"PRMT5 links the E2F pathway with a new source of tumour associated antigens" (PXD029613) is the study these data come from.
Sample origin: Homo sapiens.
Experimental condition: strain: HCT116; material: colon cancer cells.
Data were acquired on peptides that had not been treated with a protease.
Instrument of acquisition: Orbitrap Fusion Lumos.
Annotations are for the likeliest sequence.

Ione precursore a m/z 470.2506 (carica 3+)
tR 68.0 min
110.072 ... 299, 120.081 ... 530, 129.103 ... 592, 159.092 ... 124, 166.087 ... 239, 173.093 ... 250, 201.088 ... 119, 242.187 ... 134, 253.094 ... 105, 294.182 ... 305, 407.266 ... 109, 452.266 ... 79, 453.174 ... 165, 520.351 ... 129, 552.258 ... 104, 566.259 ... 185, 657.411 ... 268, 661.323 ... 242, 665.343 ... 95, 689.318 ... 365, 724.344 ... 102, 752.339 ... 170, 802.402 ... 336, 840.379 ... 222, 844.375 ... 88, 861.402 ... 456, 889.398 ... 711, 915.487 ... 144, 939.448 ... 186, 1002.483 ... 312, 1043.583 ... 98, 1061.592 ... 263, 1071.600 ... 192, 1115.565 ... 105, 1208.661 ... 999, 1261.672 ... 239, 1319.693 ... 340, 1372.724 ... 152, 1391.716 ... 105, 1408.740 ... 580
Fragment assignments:
166.087 y(1) +F
294.182 y(2) +K
407.266 y(3) +I
520.351 y(4) +I
657.411 y(5) +H
1071.600 y(8) +DLW
1208.661 y(9) +H
201.088 b(2) +AE
453.174 b(4) +HD
566.259 b(5) +L
752.339 b(6) +W
889.398 b(7) +H
1002.483 b(8) +I
1115.565 b(9) +I
1319.693 y(10)-H2O
173.093 a(2)
724.344 a(6)
861.402 a(7)
1408.740 p
242.187 int. IK
253.094 int. HD
552.258 int. HDLW
110.072 Imm-H
120.081 Imm-F
159.092 Imm-W
First choice: AEHDLWHIIKF
Estimated confidence: 0.99
Modifications: none; Chemical formula: C68H97N17O16; Intensity explained: 69%; Measured neutral mass: 1407.730 Da; Order not shown by the fragments: A1-E2